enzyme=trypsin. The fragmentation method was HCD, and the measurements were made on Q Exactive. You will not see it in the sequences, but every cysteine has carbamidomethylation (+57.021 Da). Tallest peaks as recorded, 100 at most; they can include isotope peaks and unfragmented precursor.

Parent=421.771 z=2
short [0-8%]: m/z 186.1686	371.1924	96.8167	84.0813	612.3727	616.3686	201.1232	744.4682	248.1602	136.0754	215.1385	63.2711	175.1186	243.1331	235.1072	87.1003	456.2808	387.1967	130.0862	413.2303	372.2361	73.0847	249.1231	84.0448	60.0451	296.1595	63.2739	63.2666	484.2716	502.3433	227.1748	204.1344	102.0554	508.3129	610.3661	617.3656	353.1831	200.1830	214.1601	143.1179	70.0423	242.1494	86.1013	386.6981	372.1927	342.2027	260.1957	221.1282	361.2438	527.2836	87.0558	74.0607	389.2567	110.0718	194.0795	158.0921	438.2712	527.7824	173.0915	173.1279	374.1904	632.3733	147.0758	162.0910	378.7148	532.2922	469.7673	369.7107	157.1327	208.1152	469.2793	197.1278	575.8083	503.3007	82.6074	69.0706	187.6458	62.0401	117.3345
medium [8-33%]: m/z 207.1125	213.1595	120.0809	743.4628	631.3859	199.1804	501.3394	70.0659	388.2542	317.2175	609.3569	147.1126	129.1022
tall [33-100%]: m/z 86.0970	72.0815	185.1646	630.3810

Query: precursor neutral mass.
By the relation M = (m/z − 1.00728) × 2, M is 841.527 Da.

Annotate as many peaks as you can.
72.0815: imm V | 73.0847: imm V iso1 | 84.0448: imm E-H2O | 84.0813: imm K-NH3 | 86.0970: imm L/I | 87.1003: imm L/I iso1 | 102.0554: imm E | 129.1022: y1-H2O | 130.0862: y1-NH3 | 147.1126: y1 | 185.1646: a2 | 186.1686: a2 iso1 | 213.1595: b2 | 214.1601: b2 iso1 | 215.1385: internal LE-CO | 242.1494: internal LAG | 243.1331: internal LE | 260.1957: y2 | 317.2175: y3 | 342.2027: b3 | 371.1924: internal ELAG | 372.1927: internal ELAG iso1 | 372.2361: y7²⁺ | 388.2542: y4 | 389.2567: y4 iso1 | 501.3394: y5 | 502.3433: y5 iso1 | 508.3129: b5-H2O | 612.3727: y6-H2O | 630.3810: y6 | 631.3859: y6 iso1 | 743.4628: y7 | 744.4682: y7 iso1

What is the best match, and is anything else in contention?
VLELAGIK (confidence 0.99)

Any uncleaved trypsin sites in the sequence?
No site was missed.

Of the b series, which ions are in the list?
b2 and b3.

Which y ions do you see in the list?
y1, y2, y3, y4, y5, y6 and y7.